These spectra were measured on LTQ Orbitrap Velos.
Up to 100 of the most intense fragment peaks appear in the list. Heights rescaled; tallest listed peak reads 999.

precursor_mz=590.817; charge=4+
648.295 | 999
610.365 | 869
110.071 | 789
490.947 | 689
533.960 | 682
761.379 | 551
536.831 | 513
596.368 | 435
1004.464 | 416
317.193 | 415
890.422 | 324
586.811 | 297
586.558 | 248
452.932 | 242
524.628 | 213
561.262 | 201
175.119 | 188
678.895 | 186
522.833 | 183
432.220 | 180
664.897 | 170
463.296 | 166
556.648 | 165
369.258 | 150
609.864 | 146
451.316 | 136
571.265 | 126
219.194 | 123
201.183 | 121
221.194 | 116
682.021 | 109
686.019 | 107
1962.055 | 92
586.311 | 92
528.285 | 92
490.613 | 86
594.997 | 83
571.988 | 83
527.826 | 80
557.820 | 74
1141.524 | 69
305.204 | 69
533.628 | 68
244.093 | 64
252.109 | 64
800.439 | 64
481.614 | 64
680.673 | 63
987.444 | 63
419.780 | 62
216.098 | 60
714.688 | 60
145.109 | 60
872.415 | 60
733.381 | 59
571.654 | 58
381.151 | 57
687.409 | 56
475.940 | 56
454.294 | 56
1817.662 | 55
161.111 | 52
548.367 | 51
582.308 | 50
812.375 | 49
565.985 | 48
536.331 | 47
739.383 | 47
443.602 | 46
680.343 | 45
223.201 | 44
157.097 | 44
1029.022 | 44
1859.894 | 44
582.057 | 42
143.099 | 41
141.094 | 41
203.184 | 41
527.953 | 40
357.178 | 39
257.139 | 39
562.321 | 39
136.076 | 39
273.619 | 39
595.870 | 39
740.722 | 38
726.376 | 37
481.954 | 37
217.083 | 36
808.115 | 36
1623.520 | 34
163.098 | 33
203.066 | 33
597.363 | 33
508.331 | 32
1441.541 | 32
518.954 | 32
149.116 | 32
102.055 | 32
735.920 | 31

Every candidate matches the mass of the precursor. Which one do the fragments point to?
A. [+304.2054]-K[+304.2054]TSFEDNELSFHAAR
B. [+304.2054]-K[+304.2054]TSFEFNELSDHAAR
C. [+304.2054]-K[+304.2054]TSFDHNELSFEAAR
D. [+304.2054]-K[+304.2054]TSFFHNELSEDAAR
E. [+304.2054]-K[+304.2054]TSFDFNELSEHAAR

Selected: D, [+304.2054]-K[+304.2054]TSFFHNELSEDAAR.

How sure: confident
Annotation: 648.295 (y6), 610.365 (b5++), 110.071 (imm. H), 490.947 (b7+++), 533.960 (b8+++), 761.379 (y7), 536.831 (b4++), 1004.464 (y9), 317.193 (y3), 890.422 (y8), 586.811 (precursor-NH3++++ isotope), 586.558 (precursor-NH3++++), 452.932 (b6+++), 561.262 (y5), 175.119 (y1), 678.895 (b6++), 432.220 (y4), 463.296 (b3++), 369.258 (b1++), 571.265 (y10++), 682.021 (b12+++), 586.311 (precursor-H2O++++), 571.988 (b9+++ isotope), 527.826 (b4-H2O++), 1141.524 (y10), 244.093 (int NE), 252.109 (int HN), 800.439 (b8++), 987.444 (y9-NH3), 419.780 (b2++), 216.098 (int NE-CO), 872.415 (y8-H2O), 571.654 (b9+++), 381.151 (int HNE), 454.294 (b3-H2O++), 812.375 (y14++), 357.178 (int NEL), 217.083 (int SE), 102.055 (imm. E), 735.920 (b7++)